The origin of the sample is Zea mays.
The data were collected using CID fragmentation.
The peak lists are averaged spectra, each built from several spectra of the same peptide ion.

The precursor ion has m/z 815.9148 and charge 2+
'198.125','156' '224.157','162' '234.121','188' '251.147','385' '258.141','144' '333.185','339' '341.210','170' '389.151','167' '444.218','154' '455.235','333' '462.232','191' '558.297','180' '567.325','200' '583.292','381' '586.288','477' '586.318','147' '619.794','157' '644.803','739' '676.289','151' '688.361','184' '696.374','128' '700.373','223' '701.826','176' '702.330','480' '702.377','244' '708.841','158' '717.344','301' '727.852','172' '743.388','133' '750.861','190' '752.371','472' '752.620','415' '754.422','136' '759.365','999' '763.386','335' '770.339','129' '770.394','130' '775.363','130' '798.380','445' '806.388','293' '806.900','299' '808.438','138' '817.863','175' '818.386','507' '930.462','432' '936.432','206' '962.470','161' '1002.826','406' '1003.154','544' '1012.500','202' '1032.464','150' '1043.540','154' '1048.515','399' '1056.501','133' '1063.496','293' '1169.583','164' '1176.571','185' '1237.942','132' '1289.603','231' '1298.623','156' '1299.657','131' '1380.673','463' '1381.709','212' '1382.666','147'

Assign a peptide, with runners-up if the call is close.
IHGFQLGDSTLEWK
Probability correct: 99%
Also possible: none found

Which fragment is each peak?
251.147: b2
333.185: y2
444.218: y3-18
455.235: b4
462.232: y3
583.292: b5
696.374: b6
750.861: y13-17^2
759.365: y13^2
763.386: y6
806.900: precursor-18^2
1048.515: y9
1056.501: b10
1169.583: b11
1176.571: y10
1298.623: b12
1380.673: y12